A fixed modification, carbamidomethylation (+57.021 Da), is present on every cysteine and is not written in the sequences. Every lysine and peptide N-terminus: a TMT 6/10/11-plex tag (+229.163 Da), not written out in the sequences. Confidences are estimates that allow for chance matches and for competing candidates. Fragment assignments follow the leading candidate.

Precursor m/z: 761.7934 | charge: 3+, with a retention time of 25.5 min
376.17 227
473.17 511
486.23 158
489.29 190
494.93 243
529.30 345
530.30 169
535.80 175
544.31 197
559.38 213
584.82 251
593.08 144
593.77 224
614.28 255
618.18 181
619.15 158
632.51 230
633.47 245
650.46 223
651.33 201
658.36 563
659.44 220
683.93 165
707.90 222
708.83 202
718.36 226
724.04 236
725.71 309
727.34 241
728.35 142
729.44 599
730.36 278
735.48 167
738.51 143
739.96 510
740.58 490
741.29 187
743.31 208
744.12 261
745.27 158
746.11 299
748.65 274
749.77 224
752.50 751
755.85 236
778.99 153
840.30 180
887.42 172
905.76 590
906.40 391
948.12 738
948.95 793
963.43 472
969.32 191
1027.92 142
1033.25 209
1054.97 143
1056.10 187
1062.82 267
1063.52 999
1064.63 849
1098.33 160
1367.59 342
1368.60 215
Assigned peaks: 376.17: y1 +K | 473.17: y2 +P | 887.42: y4 +GK | 529.30: y6++ +GL | 593.77: y7++ +Q | 658.36: y8++ +E | 778.99: y10++ +LE | 963.43: y13++ +QQI | 486.23: b2 +QQ | 614.28: b3 +Q | 905.76: b12++ | 633.47: b9-H2O++ | 718.36: b11-H2O++ | 727.34: b4 or b11++ | 755.85: p-H2O+++
Likeliest peptide: QQQILEEQGLGKPK
ID confidence: 0.99
Error: +0.7 ppm
Share of listed intensity explained: 24%
Backbone bonds with an ion: 10 of 13
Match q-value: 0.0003
Taxon: Homo sapiens
Order not shown by the fragments: L5-E6, G9-L10, G11-K12

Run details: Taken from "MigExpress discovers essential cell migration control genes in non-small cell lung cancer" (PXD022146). Sample species: Homo sapiens. Recorded for this sample: material: cultured cells (cell lysate); medium: RPMI with 10% FBS. Digested with trypsin. Instrument and fragmentation method: Orbitrap Fusion Lumos, CID. Fragments were measured at unit resolution, so match them within 0.5 m/z.